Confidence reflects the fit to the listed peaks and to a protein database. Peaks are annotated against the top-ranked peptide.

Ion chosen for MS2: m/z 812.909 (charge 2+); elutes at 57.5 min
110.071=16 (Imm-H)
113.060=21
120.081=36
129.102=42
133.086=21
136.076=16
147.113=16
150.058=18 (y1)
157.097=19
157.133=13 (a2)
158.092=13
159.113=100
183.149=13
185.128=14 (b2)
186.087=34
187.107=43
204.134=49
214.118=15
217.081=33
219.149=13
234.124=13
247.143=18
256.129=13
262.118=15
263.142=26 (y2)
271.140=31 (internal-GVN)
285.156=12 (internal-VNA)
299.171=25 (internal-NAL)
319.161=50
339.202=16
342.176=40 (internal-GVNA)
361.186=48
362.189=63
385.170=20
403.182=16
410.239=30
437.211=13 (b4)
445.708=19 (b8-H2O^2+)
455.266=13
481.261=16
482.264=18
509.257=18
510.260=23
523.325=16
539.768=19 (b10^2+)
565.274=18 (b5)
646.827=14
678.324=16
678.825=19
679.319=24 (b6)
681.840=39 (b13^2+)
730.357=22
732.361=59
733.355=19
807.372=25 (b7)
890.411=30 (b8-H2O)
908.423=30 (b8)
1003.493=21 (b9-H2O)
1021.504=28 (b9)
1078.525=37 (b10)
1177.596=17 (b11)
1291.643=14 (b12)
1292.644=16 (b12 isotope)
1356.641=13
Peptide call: LADHQNQTIGVNALM - very strong, 99%
Calculated monoisotopic mass: 1623.8039 Da
Explained intensity: 34%
Backbone bonds with an ion: 12 of 14
Neutral mass: 1623.803 Da
Order not fixed by the main ion series: L1-A2, D3-H4

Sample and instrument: Organism(s): Drosophila melanogaster. The peptides result from digestion with trypsin. These are HCD spectra acquired on Q Exactive.